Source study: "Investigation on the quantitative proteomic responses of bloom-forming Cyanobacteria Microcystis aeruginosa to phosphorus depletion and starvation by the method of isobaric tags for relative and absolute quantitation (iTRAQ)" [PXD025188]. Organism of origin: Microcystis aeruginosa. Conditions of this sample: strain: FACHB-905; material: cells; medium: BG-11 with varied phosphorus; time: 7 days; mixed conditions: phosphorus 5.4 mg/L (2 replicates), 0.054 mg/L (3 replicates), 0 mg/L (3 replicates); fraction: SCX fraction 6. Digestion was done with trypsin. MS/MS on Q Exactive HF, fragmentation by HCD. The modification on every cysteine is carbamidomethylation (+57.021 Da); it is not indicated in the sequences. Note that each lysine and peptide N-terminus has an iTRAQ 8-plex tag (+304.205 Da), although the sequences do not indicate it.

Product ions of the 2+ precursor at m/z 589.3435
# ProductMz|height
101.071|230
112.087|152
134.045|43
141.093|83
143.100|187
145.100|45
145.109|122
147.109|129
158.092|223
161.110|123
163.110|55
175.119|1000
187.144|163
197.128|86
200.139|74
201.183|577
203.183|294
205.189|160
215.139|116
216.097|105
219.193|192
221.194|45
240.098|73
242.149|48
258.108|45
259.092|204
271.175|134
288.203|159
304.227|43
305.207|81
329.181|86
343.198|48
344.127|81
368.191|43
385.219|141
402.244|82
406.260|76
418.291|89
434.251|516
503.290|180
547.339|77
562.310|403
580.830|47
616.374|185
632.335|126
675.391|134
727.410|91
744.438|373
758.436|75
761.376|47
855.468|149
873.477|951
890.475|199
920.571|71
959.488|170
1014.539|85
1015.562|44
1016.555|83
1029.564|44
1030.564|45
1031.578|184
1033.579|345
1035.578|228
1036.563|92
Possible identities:
#1 EQLTNLR - 0.99
Mods: only the fixed ones
Formula: C43[13C]7H88N15[15N]O16
Monoisotopic mass: 1176.6769 Da
Share of listed intensity explained: 57%
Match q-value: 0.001
Source protein: Uncharacterized protein (MAE_11220, B0JSQ0)
Residues the ladder does not order: none
Identified fragments:
- 175.119: y1
- 288.203: y2
- 402.244: y3
- 503.290: y4
- 616.374: y5
- 744.438: y6
- 434.251: b1
- 562.310: b2
- 675.391: b3
- 890.475: b5
- 158.092: y1-NH3
- 271.175: y2-NH3
- 385.219: y3-NH3
- 727.410: y6-NH3
- 758.436: b4-H2O
- 873.477: b5-NH3
- 406.260: a1
- 580.830: precursor-NH3(2+)
- 187.144: LT-CO internal
- 197.128: LT-H2O internal
- 215.139: LT internal
- 216.097: TN internal
- 242.149: QL internal
- 329.181: LTN internal
- 343.198: QLT internal
- 101.071: immonium Q
- 112.087: immonium R-NH3